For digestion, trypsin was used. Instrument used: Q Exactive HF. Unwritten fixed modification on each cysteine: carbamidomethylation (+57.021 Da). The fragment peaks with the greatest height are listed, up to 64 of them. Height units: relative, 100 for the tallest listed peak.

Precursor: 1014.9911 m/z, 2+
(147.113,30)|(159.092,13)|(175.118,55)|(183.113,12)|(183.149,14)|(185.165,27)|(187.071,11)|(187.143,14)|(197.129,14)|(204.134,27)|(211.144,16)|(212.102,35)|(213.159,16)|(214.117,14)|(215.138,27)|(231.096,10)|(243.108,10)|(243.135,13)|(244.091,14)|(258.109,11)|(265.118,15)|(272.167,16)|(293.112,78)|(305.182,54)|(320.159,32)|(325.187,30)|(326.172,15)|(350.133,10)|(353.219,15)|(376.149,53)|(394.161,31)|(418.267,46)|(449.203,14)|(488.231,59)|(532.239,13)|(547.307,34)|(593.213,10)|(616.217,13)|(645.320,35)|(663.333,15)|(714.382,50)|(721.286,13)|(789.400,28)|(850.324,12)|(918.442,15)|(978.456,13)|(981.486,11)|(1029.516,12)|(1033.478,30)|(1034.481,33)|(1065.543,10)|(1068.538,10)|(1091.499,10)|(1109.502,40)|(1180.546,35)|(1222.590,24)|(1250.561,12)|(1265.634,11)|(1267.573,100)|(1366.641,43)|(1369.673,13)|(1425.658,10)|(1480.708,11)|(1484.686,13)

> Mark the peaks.
  147.113 y1
  204.134 y2
  305.182 y3
  418.267 y4
  547.307 y5
  789.400 y7
  918.442 y8
  1033.478 y9
  1180.546 y10
  1267.573 y11
  1366.641 y12
  320.159 b3
  449.203 b4
  663.333 b6
  1250.561 y11-NH3
  532.239 b5-H2O
  645.320 b6-H2O
  350.133 internal SFD
  376.149 internal YET-H2O
  394.161 internal YET
  1034.481 y9 isotope

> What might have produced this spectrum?
GVYETLVSFDENQELTGK
Match confidence: almost certain, 99%

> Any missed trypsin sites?
Missed sites: 0.

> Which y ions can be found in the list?
y1, y2, y3, y4, y5, y7, y8, y9, y10, y11 and y12.

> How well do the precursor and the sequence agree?
Against the calculated m/z of 1014.9917, the error is -0.6 ppm.

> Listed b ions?
b3, b4 and b6.